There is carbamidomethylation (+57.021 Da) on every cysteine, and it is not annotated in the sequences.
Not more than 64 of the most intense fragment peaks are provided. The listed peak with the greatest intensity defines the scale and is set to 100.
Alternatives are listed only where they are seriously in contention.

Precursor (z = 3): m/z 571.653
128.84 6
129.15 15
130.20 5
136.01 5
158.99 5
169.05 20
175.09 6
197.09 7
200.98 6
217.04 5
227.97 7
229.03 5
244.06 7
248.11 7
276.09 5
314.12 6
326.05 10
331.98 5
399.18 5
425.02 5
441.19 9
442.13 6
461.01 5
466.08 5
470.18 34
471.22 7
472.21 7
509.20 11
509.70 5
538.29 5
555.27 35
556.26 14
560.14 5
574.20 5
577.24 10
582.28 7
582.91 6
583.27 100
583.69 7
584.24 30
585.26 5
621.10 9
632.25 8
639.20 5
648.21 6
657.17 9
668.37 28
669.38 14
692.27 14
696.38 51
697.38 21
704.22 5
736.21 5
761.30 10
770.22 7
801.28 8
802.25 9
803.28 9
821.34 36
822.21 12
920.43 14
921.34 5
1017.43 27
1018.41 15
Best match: RIEAIIPVEDSEITK (0.99)
Formula: C75H129N19O26 | Calculated monoisotopic mass: 1711.9356 Da | Protein match: Polyphosphate kinase (ppk, Q116U7) | Residues: 656-670 | Neutral mass: 1711.937 Da
Ions assigned:
248.11: y2
577.24: y5
692.27: y6
821.34: y7
920.43: y8
1017.43: y9
509.20: y9(2+)
399.18: b3
470.18: b4
583.27: b5
696.38: b6
803.28: y7-H2O
555.27: a5
129.15: a1 or y1-H2O
471.22: b4 M+1
697.38: b6 M+1
822.21: y7 M+1
921.34: y8 M+1
1018.41: y9 M+1

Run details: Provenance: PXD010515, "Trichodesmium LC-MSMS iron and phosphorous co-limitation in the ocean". The sample was taken from Trichodesmium erythraeum IMS101. Recorded for this sample: strain: IMS101. The digestion used trypsin. Data acquired on Orbitrap Fusion. Low-resolution MS/MS; allow 0.5 m/z on fragment masses.